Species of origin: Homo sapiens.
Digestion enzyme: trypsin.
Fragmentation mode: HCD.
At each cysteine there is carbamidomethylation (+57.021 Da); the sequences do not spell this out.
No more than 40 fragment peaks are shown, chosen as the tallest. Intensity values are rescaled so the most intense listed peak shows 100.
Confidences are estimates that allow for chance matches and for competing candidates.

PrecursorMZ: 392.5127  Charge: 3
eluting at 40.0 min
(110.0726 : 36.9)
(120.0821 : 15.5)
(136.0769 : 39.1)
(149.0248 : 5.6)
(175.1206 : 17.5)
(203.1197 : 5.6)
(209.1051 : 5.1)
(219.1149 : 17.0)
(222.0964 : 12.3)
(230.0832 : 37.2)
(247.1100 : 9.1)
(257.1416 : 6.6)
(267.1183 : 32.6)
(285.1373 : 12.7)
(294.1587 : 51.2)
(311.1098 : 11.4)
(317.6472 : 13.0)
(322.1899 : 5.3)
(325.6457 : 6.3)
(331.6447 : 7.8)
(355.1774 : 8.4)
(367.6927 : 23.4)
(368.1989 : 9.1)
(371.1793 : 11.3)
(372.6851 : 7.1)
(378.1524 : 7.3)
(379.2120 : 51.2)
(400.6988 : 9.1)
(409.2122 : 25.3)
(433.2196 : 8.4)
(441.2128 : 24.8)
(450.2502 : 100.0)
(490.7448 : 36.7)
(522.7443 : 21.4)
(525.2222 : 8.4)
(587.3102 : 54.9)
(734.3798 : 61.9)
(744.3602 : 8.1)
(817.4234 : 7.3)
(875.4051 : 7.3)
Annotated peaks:
* 175.1206 = y1
* 322.1899 = y2
* 379.2120 = y3
* 450.2502 = y4
* 587.3102 = y5
* 294.1587 = y5²⁺
* 734.3798 = y6
* 367.6927 = y6²⁺
* 441.2128 = y7²⁺
* 522.7443 = y8²⁺
* 433.2196 = y4-NH3
* 817.4234 = y7-CH4SO
* 409.2122 = y7-CH4SO²⁺
* 490.7448 = y8-CH4SO²⁺
* 378.1524 = b3-CH4SO
* 525.2222 = b4-CH4SO
* 267.1183 = a2
* 371.1793 = p-CH4SO³⁺
* 209.1051 = int(HA)
* 257.1416 = int(FH-CO)
* 285.1373 = int(FH)
* 311.1098 = int(YM[Oxidation])
* 110.0726 = imm H
* 120.0821 = imm F
* 136.0769 = imm Y
Putative peptide: MYM[Oxidation]FHAGFR
Probability correct: 98%
PTMs: oxidation on M3; Monoisotopic mass: 1174.5052 Da; Precursor error: +9.4 ppm; Backbone bonds with an ion: 8 of 8; Protein: Alpha-N-acetylneuraminate alpha-2,8-sialyltransferase ST8SIA3 (ST8SIA3, O43173); Taxon: Homo sapiens; Order taken from the database: none